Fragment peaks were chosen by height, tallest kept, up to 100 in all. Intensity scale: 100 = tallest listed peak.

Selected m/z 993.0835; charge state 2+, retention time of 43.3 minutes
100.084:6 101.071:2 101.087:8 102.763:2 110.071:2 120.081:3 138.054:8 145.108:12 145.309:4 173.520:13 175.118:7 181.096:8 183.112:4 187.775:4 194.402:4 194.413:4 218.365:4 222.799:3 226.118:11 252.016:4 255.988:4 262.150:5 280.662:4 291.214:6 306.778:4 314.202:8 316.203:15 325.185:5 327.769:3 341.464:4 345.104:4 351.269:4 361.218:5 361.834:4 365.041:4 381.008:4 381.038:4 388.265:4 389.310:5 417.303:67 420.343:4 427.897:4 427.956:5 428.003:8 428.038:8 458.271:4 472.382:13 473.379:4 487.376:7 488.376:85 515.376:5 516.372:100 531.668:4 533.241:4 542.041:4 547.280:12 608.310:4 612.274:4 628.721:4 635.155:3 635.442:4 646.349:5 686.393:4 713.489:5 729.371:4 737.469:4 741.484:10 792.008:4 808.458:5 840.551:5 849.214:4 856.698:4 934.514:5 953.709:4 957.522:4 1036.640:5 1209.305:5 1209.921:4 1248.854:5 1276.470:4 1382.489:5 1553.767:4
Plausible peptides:
#1 [iTRAQ4plex]-K[iTRAQ4plex]VPQVSTPTLVE[Carbamidomethyl]VSR | 90%
PTMs: an iTRAQ 4-plex tag on the N-terminus, an iTRAQ 4-plex tag on K1 and carbamidomethylation on E12 | Molecular formula: C82[13C]6H153N23[15N]2O26 | Monoisotopic mass: 1984.1561 Da | Cleavages seen: 10 of 14 | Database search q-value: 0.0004 | Measured neutral mass: 1984.152 Da | Order not fixed by the main ion series: P3-Q4, S6-T7, P8-L10
Fragment ions: immonium Q at 101.071 | cleaved tag at 145.108 | y1 at 175.118 | int PQ at 226.118 | y2 at 262.150 | int VPQ at 325.185 | y3 at 361.218 | a1 at 389.310 | b1 at 417.303 | a2 at 488.376 | b2 at 516.372 | y4 at 547.280 | y5 at 646.349 | a4 at 713.489 | b4 at 741.484 | b5 at 840.551 | y8 at 957.522

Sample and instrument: Source organism: Homo sapiens. Pooled tissue disrupted in liquid nitrogen, lysed in 0.5% SDS/100 mM TEAB, BCA assay; serum pooled and depleted with MARS-14 column; iTRAQ labelling; LC-MS/MS on LTQ Orbitrap. Sample details: material: brain vessel tissue; groups in itraq mix: control and three intracranial aneurysm subgroups (pooled). The peptides come from proteins digested with trypsin. Mass spectrometer LTQ Orbitrap, fragmentation HCD.